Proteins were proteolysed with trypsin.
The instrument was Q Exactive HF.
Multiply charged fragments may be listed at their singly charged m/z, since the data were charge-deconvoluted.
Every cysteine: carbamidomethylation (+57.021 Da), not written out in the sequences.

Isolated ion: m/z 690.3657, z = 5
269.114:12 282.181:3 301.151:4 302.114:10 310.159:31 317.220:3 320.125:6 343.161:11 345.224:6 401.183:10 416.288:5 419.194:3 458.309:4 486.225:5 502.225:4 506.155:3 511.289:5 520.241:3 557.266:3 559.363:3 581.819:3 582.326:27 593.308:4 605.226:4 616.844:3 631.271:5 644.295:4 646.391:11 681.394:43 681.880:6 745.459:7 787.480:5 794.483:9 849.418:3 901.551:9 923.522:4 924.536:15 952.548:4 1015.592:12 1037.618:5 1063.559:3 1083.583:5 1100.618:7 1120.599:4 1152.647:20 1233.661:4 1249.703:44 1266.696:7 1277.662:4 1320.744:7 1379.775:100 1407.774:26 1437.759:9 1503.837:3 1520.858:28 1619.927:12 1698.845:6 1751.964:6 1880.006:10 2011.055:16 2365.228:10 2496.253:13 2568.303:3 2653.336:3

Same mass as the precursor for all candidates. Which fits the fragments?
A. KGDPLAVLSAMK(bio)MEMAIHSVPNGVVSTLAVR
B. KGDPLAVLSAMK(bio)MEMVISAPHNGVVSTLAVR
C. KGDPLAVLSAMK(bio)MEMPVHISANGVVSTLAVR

Best fit: B
The matched b and y ions number 21 for A, 26 for B and 21 for C.

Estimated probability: 0.90
Assigned peaks: 345.224 [y3] | 458.309 [y4] | 559.363 [y5] | 646.391 [y6] | 745.459 [y7] | 901.551 [y9] | 1015.592 [y10] | 1152.647 [y11] | 1249.703 [y12] | 1320.744 [y13] | 1407.774 [y14] | 1520.858 [y15] | 1619.927 [y16] | 1880.006 [y18] | 2011.055 [y19] | 2365.228 [y20] | 2496.253 [y21] | 301.151 [b3] | 511.289 [b5] | 582.326 [b6] | 681.394 [b7] | 794.483 [b8] | 952.548 [b10] | 1083.583 [b11] | 1437.759 [b12] | 849.418 [b14^2] | 616.844 [y12-NH3^2] | 1503.837 [y15-NH3] | 282.181 [int PLA] | 486.225 [int MK(bio)] | 644.295 [int SAMK(bio)]